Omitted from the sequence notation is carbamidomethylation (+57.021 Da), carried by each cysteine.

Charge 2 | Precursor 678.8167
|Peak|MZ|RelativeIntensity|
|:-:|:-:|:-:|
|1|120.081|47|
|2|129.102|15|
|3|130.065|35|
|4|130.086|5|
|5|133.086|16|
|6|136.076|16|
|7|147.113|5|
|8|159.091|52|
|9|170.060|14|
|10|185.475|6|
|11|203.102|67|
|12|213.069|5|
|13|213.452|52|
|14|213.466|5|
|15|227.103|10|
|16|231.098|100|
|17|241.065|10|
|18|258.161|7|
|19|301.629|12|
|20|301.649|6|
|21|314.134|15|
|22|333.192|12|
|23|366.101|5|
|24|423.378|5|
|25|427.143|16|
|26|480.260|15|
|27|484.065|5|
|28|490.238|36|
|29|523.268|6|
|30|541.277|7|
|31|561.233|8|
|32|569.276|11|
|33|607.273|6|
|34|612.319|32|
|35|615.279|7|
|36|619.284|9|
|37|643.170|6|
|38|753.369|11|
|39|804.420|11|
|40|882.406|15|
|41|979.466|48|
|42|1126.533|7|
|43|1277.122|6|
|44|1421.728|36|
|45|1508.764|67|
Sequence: TEFPESWFWK (confidence 0.99)
PTMs: none
Formula: C68H85N13O17
Calculated mass: 1355.6186 Da
Intensity explained: 53%
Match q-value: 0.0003
Observed mass: 1355.619 Da
Order not fixed by the main ion series: T1-E2, S6-W7
Interpreted peaks:
147.113 y1
333.192 y2
480.260 y3
753.369 y5
882.406 y6
979.466 y7
490.238 y7++
1126.533 y8
231.098 b2
129.102 y1-H2O
130.086 y1-NH3
619.284 y9-H2O++
203.102 a2
227.103 int. PE
314.134 int. PES
120.081 immonium F
159.091 immonium W

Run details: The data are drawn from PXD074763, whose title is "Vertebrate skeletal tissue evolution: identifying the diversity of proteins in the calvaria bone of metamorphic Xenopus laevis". This sample is of Xenopus laevis origin. Experimental condition: material: calvaria bone (frontoparietal); time: stage NF60 (metamorphic tadpole). The enzyme used for digestion was trypsin. Instrument | Q Exactive HF-X. These are deconvoluted peaks, so an ion of higher charge, the precursor included, can appear at its 1+ m/z.